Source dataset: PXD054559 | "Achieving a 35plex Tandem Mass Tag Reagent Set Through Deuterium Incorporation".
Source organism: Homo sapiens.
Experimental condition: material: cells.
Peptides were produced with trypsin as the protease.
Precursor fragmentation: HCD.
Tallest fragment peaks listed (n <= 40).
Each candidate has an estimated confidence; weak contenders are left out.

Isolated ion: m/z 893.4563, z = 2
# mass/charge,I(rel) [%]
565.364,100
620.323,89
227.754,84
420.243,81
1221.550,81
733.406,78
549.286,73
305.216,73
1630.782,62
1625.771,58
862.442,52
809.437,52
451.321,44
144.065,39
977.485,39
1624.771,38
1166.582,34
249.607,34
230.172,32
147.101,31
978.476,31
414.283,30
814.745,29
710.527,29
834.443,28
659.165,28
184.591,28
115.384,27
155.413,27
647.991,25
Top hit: (+304.21)-DEALEDEDNK(+304.21)
Conf.: high
PTMs: a TMTpro tag on the N-terminus and a TMTpro tag on K10; Elemental formula: C62[13C]14H122N14[15N]4O30; Monoisotopic mass: 1784.8925 Da; Share of listed intensity explained: 55%; Cleavages seen: 8 of 9; Neutral mass: 1784.898 Da; Order not fixed by the main ion series: E7-D8
What each peak is: whole tag = 305.216, b1 = 420.243, y1 = 451.321, b2 = 549.286, y2 = 565.364, b3 = 620.323, b4 = 733.406, y4 = 809.437, b5 = 862.442, b6 = 977.485, y7 = 1166.582, b8 = 1221.550